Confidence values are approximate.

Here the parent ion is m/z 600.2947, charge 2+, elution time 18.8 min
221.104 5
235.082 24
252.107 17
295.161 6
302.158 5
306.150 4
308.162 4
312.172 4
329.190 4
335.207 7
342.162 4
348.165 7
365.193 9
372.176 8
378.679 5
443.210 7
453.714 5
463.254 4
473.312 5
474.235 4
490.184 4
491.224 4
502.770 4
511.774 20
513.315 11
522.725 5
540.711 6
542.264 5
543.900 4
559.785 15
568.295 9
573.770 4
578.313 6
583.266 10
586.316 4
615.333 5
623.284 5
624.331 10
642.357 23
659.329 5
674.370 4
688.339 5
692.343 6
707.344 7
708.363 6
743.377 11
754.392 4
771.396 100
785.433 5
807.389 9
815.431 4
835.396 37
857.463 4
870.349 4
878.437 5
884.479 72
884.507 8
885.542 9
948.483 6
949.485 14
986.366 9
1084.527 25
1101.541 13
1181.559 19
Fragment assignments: 235.082: b2-NH3+ | 252.107: b2+ | 329.190: y3-CH4SO+ | 348.165: b3-NH3+ | 365.193: b3+ | 513.315: y5-CH4SO+ | 568.295: p-CH4SO++ | 623.284: b5+ | 642.357: y6-CH4SO+ | 688.339: y6-H2O+ | 771.396: y7-CH4SO+ | 807.389: b7+ | 835.396: y7+ | 878.437: b8+ | 884.479: y8-CH4SO+ | 948.483: y8+
Best hit: NHIEELAAM[+15.9949]R
Estimated confidence: very strong
Close rivals: none found
Theoretical neutral mass: 1198.5765 Da | Mass error: -1.3 ppm | Matched intensity: 50% | Measured neutral mass: 1198.575 Da

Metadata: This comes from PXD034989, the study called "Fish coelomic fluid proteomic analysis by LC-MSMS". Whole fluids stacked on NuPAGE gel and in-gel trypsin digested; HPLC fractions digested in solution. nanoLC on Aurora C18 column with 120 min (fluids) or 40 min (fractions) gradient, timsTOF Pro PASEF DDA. Proteolysis was carried out with trypsin. For these measurements the instrument was timsTOF Pro.